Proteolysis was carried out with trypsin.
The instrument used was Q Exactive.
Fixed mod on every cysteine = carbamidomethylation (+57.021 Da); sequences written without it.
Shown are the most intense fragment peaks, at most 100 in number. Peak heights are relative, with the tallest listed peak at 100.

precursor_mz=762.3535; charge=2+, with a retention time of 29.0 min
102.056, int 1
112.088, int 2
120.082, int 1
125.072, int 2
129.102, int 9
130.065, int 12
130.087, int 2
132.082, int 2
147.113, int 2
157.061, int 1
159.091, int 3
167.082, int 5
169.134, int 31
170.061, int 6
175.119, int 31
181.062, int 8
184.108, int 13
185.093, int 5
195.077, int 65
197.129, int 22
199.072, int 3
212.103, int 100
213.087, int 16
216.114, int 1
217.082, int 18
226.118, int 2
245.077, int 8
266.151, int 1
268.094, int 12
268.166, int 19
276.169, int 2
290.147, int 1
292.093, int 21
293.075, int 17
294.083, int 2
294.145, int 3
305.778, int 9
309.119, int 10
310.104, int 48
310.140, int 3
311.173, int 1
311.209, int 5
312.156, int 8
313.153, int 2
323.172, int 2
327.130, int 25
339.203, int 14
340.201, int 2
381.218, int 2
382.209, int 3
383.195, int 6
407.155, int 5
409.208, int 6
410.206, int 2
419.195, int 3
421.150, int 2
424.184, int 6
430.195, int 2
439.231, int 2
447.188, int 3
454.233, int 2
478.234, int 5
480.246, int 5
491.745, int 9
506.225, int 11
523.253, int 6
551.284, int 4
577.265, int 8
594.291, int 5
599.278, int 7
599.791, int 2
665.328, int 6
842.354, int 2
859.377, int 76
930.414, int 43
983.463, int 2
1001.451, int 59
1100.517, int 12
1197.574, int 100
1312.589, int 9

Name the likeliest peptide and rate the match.
* NPDPVAAPYCYTR | high, 99%

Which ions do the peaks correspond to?
112.088 imm. R-NH3
169.134 int PV-CO
175.119 y1
184.108 a2
185.093 int PD-CO
195.077 b2-NH3
197.129 int PV
212.103 b2
213.087 int PD
268.166 int PVA
276.169 y2
309.119 b3-H2O
310.104 b3-NH3
310.140 int PDP
312.156 int DPV
327.130 b3
339.203 int PVAA
383.195 int DPVA
407.155 b4-NH3
409.208 int PDPV
424.184 b4
430.195 y6²⁺
439.231 y3
480.246 int PDPVA
506.225 b5-NH3
523.253 b5
551.284 int PDPVAA
577.265 b6-NH3
594.291 b6
665.328 b7
842.354 y6-NH3
859.377 y6
930.414 y7
1001.451 y8
1100.517 y9
1197.574 y10
1312.589 y11

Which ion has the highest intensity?
The ion y10 gives the peak at m/z 1197.574; it corresponds to the last 10 residues (PVAAPYCYTR), charge 1+.

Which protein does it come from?
Apolipoprotein(a) (LPA, P08519), residues 877 to 889.

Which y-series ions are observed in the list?
y1, y2, y3, y6, y7, y8, y9, y10 and y11.

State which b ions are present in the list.
b2, b3, b4, b5, b6 and b7.